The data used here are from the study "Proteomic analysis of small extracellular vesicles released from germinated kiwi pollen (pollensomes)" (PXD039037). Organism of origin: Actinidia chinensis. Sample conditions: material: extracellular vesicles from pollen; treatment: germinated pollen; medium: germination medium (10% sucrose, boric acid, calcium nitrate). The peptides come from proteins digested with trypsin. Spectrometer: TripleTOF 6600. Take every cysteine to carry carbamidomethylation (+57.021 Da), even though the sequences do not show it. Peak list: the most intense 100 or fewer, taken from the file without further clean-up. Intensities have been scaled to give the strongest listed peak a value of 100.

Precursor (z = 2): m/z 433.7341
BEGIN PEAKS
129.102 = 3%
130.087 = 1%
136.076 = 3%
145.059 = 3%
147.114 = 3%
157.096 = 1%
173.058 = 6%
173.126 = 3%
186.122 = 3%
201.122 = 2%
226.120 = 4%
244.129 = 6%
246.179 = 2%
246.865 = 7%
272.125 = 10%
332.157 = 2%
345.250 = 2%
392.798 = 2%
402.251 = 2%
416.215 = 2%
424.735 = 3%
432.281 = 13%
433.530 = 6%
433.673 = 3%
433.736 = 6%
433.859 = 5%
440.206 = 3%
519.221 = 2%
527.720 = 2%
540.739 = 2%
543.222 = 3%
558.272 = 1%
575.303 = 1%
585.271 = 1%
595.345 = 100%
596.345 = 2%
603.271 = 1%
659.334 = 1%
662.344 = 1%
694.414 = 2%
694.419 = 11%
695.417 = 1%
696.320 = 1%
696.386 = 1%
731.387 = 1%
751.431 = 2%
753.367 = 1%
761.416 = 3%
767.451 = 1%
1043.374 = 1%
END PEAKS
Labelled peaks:
147.11	y1 +K
246.18	y2 +V
345.25	y3 +V
595.35	y5 +YS
694.41	y6 +V
751.43	y7 +G
173.06	b2 +DG
272.13	b3 +V
129.10	y1-H2O
130.09	y1-NH3
603.27	b6-H2O
145.06	a2
244.13	a3
424.74	prec-H2O(2+)
433.74	prec(2+)
157.10	int GV
136.08	immonium Y
596.35	y5 isotope
695.42	y6 isotope
Peptide call: DGVYSVVK - firm, 99%
Modifications: none; Elemental formula: C39H63N9O13; Error: -1.0 ppm; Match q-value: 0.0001; Observed mass: 865.454 Da; Stretches of unproven order: Y4-S5